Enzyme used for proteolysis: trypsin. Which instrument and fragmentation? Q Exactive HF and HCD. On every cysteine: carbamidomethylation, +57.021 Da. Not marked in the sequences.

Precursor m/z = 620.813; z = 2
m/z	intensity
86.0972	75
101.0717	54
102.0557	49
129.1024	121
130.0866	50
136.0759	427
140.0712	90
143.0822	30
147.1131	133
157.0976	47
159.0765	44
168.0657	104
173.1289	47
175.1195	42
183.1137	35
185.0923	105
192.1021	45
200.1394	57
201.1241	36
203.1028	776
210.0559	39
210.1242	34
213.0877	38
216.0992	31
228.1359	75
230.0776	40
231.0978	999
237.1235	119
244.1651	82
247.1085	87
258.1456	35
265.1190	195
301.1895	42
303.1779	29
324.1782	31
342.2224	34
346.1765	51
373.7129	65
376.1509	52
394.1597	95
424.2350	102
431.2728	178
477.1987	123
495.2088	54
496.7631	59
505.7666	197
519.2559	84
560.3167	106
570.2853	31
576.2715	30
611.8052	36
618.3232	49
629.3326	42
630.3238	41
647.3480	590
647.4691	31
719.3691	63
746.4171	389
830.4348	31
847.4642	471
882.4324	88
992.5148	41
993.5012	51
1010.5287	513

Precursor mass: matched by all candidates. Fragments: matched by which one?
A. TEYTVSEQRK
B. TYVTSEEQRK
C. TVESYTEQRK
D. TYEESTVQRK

Select A (TEYTVSEQRK). Matched b and y ions: 15 for A, 5 for B, 5 for C and 7 for D.

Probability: 99%
Assigned peaks: y1 (147.1131) | y3 (431.2728) | y4 (560.3167) | y5 (647.3480) | y5^2+ (324.1782) | y6 (746.4171) | y6^2+ (373.7129) | y7 (847.4642) | y7^2+ (424.2350) | y8 (1010.5287) | y8^2+ (505.7666) | y9^2+ (570.2853) | b2 (231.0978) | b3 (394.1597) | b4 (495.2088) | y1-18 (129.1024) | y1-17 (130.0866) | y5-18 (629.3326) | y5-17 (630.3238) | y7-17 (830.4348) | y8-18 (992.5148) | y8-17 (993.5012) | y8-18^2+ (496.7631) | b2-18 (213.0877) | b3-18 (376.1509) | b4-18 (477.1987) | b5-18 (576.2715) | a2 (203.1028) | parent-18^2+ (611.8052) | int TV-28 (173.1289) | int TV-18 (183.1137) | int TV (201.1241) | int YT-28 (237.1235) | int YT-18 (247.1085) | int YT (265.1190) | immonium Q (101.0717) | immonium E (102.0557) | immonium Y (136.0759)